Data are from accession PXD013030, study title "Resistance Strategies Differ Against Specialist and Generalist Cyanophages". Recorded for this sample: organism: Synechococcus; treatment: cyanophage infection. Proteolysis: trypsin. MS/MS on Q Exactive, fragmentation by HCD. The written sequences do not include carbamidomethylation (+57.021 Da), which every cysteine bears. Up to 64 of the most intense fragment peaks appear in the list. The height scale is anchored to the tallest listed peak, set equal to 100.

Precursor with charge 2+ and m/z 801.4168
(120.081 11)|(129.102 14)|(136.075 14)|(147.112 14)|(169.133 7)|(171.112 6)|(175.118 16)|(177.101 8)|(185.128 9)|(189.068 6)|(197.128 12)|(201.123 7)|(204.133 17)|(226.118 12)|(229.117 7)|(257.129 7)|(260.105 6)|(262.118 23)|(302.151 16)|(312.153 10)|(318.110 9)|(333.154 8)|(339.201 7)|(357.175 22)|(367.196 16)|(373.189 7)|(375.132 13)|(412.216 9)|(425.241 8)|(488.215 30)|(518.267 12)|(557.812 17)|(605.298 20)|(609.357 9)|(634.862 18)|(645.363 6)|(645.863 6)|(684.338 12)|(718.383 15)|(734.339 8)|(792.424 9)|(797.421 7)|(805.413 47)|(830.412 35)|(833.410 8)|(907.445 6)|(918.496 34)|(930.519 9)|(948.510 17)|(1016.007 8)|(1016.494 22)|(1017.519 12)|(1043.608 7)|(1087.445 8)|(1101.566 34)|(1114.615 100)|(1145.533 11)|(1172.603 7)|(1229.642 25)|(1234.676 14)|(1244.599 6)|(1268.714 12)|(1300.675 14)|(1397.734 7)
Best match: LGMADPVLSLSGASQR, 0.99
Modifications: none | Theoretical neutral mass: 1600.8243 Da | Precursor mass error: -3.3 ppm | Explained intensity: 49% | Backbone bonds with an ion: 10 of 15 | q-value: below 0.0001 | Stretches of unproven order: L1-G2, P6-V7, G12-Q15
Ion assignments:
(120.081 11) (?)|(129.102 14) (?)|(136.075 14) (?)|(147.112 14) (?)|(169.133 7) (int PV-CO)|(171.112 6) (b2)|(175.118 16) (y1)|(177.101 8) (?)|(185.128 9) (?)|(189.068 6) (int GM)|(197.128 12) (int PV)|(201.123 7) (int LS)|(204.133 17) (?)|(226.118 12) (?)|(229.117 7) (?)|(257.129 7) (?)|(260.105 6) (int GMA)|(262.118 23) (?)|(302.151 16) (b3)|(312.153 10) (int DPV)|(318.110 9) (int MAD)|(333.154 8) (?)|(339.201 7) (?)|(357.175 22) (?)|(367.196 16) (?)|(373.189 7) (b4)|(375.132 13) (int GMAD)|(412.216 9) (?)|(425.241 8) (int DPVL)|(488.215 30) (b5)|(518.267 12) (y5)|(557.812 17) (y11^2)|(605.298 20) (y6)|(609.357 9) (?)|(634.862 18) (?)|(645.363 6) (?)|(645.863 6) (?)|(684.338 12) (b7)|(718.383 15) (y7)|(734.339 8) (?)|(792.424 9) (?)|(797.421 7) (b8)|(805.413 47) (y8)|(830.412 35) (?)|(833.410 8) (?)|(907.445 6) (?)|(918.496 34) (y9)|(930.519 9) (?)|(948.510 17) (?)|(1016.007 8) (?)|(1016.494 22) (?)|(1017.519 12) (?)|(1043.608 7) (?)|(1087.445 8) (?)|(1101.566 34) (?)|(1114.615 100) (y11)|(1145.533 11) (?)|(1172.603 7) (?)|(1229.642 25) (y12)|(1234.676 14) (?)|(1244.599 6) (?)|(1268.714 12) (?)|(1300.675 14) (y13)|(1397.734 7) (?)
Probably co-isolated: VEQVEWPGDFAPAR, charge 2, m/z 800.89; its peaks: 229.117 is b2 | 357.175 is b3 | 830.412 is y8 | 1016.494 is y9 | 1145.533 is y10 | 1244.599 is y11